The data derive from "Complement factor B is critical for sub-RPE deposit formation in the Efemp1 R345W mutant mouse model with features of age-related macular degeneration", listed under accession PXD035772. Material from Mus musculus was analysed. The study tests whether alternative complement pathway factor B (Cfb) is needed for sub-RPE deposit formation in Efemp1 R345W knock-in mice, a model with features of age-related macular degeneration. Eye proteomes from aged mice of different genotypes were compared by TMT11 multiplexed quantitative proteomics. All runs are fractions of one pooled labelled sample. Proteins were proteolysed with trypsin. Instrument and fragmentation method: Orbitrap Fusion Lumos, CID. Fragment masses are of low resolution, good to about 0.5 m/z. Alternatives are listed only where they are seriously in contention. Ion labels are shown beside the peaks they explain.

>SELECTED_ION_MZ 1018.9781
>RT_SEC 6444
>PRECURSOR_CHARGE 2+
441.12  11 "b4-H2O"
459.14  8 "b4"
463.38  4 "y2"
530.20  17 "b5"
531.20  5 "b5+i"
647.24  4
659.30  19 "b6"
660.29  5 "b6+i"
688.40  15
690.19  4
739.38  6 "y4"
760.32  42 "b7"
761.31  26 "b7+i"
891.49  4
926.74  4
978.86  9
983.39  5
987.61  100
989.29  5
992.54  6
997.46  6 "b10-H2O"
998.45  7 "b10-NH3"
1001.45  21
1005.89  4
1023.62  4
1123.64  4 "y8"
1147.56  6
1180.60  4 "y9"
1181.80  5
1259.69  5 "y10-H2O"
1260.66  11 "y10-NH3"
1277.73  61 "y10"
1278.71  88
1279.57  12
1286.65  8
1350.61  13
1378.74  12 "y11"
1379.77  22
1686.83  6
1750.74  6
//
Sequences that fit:
1) (+42.01)-AESEAETPGTPGEFESK(+229.16) [near certain]
PTMs: acetylation on the N-terminus and a TMT 6/10/11-plex tag on K17
Chemical formula: C84[13C]4H134N19[15N]O35
Monoisotopic mass: 2035.9425 Da
Mass error: -0.4 ppm
Share of listed intensity explained: 42%
From protein: Sulfotransferase 4A1 (Sult4a1, P63046)
Residues: 2-18